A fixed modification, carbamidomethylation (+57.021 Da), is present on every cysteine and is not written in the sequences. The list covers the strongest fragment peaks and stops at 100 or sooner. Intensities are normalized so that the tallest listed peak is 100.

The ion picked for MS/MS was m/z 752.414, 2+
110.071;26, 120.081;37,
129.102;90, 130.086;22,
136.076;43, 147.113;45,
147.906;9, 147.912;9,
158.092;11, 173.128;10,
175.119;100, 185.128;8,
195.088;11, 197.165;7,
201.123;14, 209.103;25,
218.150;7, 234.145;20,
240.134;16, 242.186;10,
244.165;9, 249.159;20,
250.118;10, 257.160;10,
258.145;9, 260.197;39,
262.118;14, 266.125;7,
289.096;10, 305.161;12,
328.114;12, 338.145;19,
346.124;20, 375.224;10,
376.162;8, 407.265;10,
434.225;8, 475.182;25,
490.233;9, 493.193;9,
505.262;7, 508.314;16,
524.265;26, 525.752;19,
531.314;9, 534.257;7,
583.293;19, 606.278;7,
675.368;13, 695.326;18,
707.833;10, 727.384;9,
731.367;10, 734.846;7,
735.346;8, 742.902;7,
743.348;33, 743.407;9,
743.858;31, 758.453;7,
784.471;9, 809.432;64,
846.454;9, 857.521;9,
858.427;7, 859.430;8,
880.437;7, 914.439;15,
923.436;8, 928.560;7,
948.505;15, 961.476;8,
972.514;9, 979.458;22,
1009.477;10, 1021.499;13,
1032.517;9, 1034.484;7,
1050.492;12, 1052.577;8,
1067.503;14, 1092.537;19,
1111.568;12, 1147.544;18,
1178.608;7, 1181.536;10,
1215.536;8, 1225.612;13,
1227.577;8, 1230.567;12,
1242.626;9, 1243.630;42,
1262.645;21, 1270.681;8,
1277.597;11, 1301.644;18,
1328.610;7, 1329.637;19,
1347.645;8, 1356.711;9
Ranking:
#1 KIGIASCVGLAAESK, probability 90%
Share of listed intensity explained: 18%
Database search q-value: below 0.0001
Organism: Sulfurospirillum multivorans
Residues whose order the peaks leave open: K1-I2, G3-I4, S6-V8, G9-L10, A12-E13
Peaks accounted for:
129.10: y1-H2O
147.11: y1
130.09: y1-NH3
1262.65: y13
234.15: y2
1092.54: y11
1021.50: y10
675.37: y7
242.19: b2
743.41: parent-H2O²⁺
434.23: y4
1270.68: b13
505.26: y5
Probably co-isolated: AHEREQVEAMFR [z=2] - y1 175.12, b2 209.10, b3 338.15, y4 524.27, y7 880.44, b8 979.46, y8 1009.48, b9 1050.49, b10 1181.54, b11 1328.61

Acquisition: The study's record names Sulfurospirillum multivorans and Sulfurospirillum cavolei NBRC 109482. Cells lysed by bead mill; crude extract run briefly into SDS gel, band excised, reduced, alkylated, trypsin digested, ZipTip desalted; nano-LC C18 90 min gradient, Orbitrap Fusion DDA with HCD. Sample conditions: material: cells; extract: crude extract, short SDS gel cleanup. Digestion of the proteins employed trypsin. The fragmentation method was HCD, and the measurements were made on Orbitrap Fusion.